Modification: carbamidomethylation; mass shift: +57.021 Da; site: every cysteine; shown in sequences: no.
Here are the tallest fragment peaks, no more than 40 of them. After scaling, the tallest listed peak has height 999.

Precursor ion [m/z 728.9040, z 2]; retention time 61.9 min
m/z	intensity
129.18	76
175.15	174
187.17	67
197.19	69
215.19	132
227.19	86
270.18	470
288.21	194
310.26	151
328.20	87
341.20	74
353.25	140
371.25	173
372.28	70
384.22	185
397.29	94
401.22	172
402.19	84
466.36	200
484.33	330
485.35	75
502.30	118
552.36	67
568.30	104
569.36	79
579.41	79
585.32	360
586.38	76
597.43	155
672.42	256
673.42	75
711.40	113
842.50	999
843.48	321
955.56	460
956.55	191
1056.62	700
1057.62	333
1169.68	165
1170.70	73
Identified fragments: 585.32 y5; 672.42 y6 +S; 842.50 y8 +LG; 955.56 y9 +I; 1056.62 y10 +T; 1169.68 y11 +L; 288.21 b3 +SSL; 502.30 b5 +LT; 568.30 y5-NH3; 711.40 y7-H2O; 270.18 b3-H2O; 484.33 b5-H2O; 597.43 b6-H2O; 175.15 y1 or b2; 384.22 y3-NH3 or b4-NH3; 401.22 y3 or b4; 485.35 b5-H2O M+1; 586.38 y5 M+1; 673.42 y6 M+1; 843.48 y8 M+1; 956.55 y9 M+1; 1057.62 y10 M+1; 1170.70 y11 M+1
Best candidate: SSLLTILGSPSPER
P(correct): 0.99
Other candidates: none
Mods: none
Calculated monoisotopic mass: 1455.7933 Da
Intensity explained: 78%
Backbone bonds with an ion: 6 of 13
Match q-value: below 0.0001

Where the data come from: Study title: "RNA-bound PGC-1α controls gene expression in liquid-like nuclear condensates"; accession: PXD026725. Species of origin: Mus musculus. Proteins were cut into peptides with trypsin. The fragment scans are low resolution (about ±0.5 m/z).